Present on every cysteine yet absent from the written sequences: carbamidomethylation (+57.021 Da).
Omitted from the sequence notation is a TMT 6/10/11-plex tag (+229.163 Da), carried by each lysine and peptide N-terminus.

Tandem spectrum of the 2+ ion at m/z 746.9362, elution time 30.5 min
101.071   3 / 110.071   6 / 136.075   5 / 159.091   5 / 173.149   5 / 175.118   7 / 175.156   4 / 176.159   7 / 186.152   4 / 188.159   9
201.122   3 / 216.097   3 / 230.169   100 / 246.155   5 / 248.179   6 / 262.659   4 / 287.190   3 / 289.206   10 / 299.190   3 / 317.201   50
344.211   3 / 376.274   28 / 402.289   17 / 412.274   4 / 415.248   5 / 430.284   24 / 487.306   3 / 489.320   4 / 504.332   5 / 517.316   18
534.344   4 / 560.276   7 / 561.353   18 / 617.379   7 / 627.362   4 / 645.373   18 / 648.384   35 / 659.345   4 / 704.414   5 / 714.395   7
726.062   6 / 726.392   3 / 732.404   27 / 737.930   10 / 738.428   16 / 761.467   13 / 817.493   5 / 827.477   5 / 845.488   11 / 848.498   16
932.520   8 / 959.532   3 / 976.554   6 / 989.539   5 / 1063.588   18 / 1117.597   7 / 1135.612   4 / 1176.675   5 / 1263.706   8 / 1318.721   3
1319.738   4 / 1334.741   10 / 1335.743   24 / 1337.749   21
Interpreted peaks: 376.27 = y1, 504.33 = y2, 561.35 = y3, 648.38 = y4, 761.47 = y5, 848.50 = y6, 976.55 = y7, 1063.59 = y8, 1176.68 = y9, 317.20 = b1, 430.28 = b2, 517.32 = b3, 645.37 = b4, 732.40 = b5, 845.49 = b6, 932.52 = b7, 989.54 = b8, 1117.60 = b9, 487.31 = y2-NH3, 959.53 = y7-NH3, 412.27 = b2-H2O, 627.36 = b4-H2O, 714.40 = b5-H2O, 827.48 = b6-H2O, 289.21 = a1, 402.29 = a2, 489.32 = a3, 617.38 = a4, 704.41 = a5, 817.49 = a6, 737.93 = parent-H2O²⁺, 738.43 = parent-NH3²⁺, 201.12 = int(IS), 216.10 = int(SQ), 101.07 = imm Q, 230.17 = intact tag
Likeliest peptide: SISQSISGQK, confident, 99%
Error: -5.6 ppm; Bond coverage: 9 of 9; Observed mass: 1491.858 Da; Residues the ladder does not order: none

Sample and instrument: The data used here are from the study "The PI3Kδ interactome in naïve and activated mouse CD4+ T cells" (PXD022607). Organism of origin: Mus musculus. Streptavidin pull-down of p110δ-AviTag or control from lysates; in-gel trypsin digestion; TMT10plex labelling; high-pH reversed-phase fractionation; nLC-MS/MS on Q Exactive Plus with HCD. Sample details: material: CD4+ T cell blasts; extract: streptavidin affinity purification; mixed: p110δ-AviTag vs control pull-down, unstimulated vs TCR-stimulated. The protease used was trypsin. Mass spectrometer Q Exactive Plus, fragmentation HCD.